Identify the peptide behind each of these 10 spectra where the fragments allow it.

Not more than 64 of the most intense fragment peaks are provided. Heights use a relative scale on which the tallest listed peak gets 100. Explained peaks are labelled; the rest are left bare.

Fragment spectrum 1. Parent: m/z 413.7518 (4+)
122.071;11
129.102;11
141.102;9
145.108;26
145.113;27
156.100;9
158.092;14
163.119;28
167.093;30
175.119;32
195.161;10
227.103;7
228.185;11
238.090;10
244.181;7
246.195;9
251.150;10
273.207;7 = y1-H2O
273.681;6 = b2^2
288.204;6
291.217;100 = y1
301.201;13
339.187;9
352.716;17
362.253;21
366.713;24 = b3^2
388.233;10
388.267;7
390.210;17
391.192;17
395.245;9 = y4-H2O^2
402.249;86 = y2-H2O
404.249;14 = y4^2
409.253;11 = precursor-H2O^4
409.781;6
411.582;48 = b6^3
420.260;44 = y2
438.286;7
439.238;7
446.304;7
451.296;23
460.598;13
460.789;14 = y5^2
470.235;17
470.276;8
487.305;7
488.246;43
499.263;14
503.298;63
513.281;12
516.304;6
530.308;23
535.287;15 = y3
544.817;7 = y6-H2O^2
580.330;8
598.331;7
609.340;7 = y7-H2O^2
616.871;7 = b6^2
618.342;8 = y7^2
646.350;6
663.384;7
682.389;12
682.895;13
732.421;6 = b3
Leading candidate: [+144.1021]-K[+144.1021]EE[+57.0215]IK[+144.1021]DEK[+144.1021] - very low or [+144.1021]-K[+144.1021]E[+57.0215]EIK[+144.1021]DEK[+144.1021] - very low
The peaks do not settle the modification site.
Observed mass: 1650.978 Da

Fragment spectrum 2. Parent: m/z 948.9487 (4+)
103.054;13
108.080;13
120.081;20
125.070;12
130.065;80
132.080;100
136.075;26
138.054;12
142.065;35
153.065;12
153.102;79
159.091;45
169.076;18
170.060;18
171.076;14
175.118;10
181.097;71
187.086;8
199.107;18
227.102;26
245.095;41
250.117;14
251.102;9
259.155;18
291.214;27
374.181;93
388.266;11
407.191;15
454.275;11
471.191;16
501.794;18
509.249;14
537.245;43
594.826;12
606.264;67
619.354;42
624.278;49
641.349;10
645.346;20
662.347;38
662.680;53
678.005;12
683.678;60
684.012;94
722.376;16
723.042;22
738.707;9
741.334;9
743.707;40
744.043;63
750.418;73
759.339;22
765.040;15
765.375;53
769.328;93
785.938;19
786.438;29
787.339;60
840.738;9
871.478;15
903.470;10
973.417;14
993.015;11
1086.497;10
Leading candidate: no reliable match
Observed mass: 3791.766 Da

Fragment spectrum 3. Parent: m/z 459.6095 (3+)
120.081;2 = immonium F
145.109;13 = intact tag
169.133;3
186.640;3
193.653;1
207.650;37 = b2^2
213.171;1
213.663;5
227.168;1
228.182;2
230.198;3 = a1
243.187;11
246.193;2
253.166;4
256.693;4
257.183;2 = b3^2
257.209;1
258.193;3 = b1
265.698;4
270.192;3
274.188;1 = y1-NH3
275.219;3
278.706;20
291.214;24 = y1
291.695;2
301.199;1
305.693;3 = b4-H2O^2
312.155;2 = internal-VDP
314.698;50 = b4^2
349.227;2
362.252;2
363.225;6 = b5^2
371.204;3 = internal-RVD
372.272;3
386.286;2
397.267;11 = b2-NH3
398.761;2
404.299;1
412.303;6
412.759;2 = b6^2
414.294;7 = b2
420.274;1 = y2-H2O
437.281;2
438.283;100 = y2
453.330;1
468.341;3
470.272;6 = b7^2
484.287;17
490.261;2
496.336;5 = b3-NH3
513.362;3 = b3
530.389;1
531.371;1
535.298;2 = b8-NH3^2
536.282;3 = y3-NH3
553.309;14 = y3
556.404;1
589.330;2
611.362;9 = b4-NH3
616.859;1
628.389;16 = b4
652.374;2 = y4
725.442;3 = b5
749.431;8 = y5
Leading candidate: [+144.1021]-LRVDPVN[+0.9840]FK[+144.1021] - high
Modified residues: an iTRAQ 4-plex tag on the N-terminus, deamidation on N7 and an iTRAQ 4-plex tag on K9
Explained intensity: 73%
Observed mass: 1375.807 Da

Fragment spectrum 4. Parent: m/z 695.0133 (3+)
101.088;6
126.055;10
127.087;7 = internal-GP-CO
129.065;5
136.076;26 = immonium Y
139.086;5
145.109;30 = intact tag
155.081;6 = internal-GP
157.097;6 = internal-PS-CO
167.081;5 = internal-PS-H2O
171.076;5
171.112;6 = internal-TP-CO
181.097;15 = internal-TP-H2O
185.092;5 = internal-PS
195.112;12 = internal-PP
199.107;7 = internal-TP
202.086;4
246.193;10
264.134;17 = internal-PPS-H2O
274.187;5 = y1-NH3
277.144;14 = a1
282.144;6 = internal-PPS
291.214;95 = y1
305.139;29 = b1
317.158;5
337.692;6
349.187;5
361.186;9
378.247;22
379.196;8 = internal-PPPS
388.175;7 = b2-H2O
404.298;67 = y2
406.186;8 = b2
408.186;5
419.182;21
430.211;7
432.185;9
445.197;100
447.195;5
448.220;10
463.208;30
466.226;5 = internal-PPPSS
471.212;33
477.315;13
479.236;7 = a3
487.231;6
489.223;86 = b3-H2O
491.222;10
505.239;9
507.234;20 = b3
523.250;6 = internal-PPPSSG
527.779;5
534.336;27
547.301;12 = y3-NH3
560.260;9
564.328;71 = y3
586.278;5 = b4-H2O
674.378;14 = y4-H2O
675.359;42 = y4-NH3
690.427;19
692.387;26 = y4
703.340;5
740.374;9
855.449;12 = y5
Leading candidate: [+144.1021]-C[+57.0215]TTPPPSSGPTYQC[+57.0215]LK[+144.1021] as its M+1 isotope - high
Modified residues: an iTRAQ 4-plex tag on the N-terminus, carbamidomethylation on C1, carbamidomethylation on C14 and an iTRAQ 4-plex tag on K16
Explained intensity: 62%
Observed mass: 2082.018 Da (M+1 peak)

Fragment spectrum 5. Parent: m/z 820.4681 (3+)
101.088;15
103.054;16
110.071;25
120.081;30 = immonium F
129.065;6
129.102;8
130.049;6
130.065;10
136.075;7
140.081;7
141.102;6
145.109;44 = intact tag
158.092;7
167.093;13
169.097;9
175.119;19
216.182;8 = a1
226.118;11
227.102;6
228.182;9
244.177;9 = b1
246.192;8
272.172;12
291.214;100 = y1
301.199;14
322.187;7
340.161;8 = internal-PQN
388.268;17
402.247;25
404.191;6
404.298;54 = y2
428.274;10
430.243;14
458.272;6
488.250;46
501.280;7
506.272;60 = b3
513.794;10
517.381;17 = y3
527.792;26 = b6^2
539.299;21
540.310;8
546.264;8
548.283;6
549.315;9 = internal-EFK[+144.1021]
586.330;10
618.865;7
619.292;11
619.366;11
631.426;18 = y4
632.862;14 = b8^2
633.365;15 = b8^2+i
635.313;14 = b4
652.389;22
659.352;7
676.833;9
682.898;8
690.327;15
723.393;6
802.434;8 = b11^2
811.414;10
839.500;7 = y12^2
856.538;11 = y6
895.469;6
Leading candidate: [+144.1021]-VFDEFK[+144.1021]PLVE[-18.0106]EPQNLIK[+144.1021] - low or [+144.1021]-VFDEFK[+144.1021]PLVEE[-18.0106]PQNLIK[+144.1021] - low
The peaks do not settle the modification site.
Observed mass: 2458.382 Da

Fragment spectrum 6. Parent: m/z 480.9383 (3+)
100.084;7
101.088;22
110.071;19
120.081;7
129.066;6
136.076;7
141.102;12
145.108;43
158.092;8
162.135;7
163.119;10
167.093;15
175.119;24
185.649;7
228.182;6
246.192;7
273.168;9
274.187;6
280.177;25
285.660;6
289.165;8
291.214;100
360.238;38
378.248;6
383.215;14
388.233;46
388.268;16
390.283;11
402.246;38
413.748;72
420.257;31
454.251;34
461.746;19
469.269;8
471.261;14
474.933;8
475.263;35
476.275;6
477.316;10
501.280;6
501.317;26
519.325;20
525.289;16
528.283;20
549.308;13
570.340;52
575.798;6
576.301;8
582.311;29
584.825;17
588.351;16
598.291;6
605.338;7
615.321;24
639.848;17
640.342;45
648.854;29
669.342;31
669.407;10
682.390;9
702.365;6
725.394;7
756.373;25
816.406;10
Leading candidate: unidentified
Observed mass: 1439.793 Da

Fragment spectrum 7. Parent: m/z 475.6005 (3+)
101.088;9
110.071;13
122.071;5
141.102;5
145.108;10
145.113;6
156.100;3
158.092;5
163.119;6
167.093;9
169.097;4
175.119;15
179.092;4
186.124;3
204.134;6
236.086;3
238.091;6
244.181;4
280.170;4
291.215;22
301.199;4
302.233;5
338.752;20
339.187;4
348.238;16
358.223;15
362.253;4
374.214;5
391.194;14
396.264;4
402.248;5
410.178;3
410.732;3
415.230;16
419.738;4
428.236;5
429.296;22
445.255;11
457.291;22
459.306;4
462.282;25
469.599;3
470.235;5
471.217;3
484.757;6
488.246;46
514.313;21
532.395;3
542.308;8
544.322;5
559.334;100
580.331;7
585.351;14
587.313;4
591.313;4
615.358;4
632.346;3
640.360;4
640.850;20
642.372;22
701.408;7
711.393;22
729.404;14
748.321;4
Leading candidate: unassigned
Observed mass: 1423.780 Da

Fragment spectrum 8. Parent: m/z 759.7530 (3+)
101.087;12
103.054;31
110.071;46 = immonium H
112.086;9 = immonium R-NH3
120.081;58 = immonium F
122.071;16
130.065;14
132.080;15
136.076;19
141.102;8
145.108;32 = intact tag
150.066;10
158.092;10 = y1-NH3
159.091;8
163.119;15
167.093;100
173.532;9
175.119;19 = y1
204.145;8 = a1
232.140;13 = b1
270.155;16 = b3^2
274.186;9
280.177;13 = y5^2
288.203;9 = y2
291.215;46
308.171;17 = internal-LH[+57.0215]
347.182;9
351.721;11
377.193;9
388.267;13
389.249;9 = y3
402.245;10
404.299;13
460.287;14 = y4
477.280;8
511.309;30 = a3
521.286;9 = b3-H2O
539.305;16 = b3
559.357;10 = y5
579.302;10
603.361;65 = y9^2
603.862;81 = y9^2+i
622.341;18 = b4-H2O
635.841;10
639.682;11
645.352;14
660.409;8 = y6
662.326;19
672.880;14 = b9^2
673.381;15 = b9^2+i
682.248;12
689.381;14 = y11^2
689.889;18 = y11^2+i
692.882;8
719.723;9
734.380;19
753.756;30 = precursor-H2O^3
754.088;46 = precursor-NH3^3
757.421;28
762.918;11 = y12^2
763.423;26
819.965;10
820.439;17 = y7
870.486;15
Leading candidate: [+144.1021]-SLH[+57.0215]TLFGDK[+144.1021]LC[+57.0215]TVATLR - low
Observed mass: 2276.237 Da

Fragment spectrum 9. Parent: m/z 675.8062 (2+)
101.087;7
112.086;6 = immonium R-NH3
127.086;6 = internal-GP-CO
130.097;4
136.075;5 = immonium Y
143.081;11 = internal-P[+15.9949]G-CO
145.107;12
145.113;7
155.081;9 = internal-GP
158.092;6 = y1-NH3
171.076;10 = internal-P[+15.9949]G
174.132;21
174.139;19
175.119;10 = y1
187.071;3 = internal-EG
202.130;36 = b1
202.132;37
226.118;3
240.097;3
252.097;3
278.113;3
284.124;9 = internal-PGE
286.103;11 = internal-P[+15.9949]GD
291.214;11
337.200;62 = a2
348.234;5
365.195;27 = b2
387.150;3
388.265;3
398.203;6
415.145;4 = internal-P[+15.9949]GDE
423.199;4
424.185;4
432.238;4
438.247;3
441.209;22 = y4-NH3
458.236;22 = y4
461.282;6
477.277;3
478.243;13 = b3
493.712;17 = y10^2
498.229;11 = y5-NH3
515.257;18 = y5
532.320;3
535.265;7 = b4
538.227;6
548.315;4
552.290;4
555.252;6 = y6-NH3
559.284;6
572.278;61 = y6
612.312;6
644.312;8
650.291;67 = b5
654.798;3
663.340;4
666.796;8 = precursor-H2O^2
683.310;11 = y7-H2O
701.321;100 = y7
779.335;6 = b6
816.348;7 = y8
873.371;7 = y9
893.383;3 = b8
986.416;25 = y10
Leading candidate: [+144.1021]-GYP[+15.9949]GDEGGPGER - fairly high
Modified residues: an iTRAQ 4-plex tag on the N-terminus and oxidation on P3
Explained intensity: 75%
Observed mass: 1349.598 Da

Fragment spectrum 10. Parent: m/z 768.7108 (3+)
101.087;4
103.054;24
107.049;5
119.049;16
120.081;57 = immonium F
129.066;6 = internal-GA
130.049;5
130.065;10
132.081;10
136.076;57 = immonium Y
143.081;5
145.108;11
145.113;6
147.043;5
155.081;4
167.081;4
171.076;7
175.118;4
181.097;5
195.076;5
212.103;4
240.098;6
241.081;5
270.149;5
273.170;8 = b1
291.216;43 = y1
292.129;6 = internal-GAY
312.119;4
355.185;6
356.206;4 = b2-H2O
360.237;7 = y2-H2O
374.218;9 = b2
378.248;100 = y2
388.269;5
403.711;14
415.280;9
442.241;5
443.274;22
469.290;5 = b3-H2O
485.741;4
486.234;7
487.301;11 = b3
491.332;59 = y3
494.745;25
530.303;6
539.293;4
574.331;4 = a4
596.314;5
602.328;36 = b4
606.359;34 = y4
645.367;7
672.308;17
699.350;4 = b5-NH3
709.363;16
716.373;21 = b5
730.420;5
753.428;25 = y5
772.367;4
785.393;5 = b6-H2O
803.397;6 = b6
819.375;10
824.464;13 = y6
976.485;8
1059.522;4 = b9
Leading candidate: [+144.1021]-QTIDNSQGAYQ[+0.9840]EAFDISK[+144.1021] - low or [+144.1021]-QTIDNSQGAYQEAFDISK[+144.1021] as its M+1 isotope - very low
A deamidated peptide is hard to tell from a heavier isotope of the unmodified one.
Observed mass: 2303.111 Da

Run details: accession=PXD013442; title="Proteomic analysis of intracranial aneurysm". The sample was prepared from Homo sapiens. The sample: material: brain vessel tissue; groups in itraq mix: control and three intracranial aneurysm subgroups (pooled). The peptides result from digestion with trypsin. Which instrument and fragmentation? LTQ Orbitrap and HCD.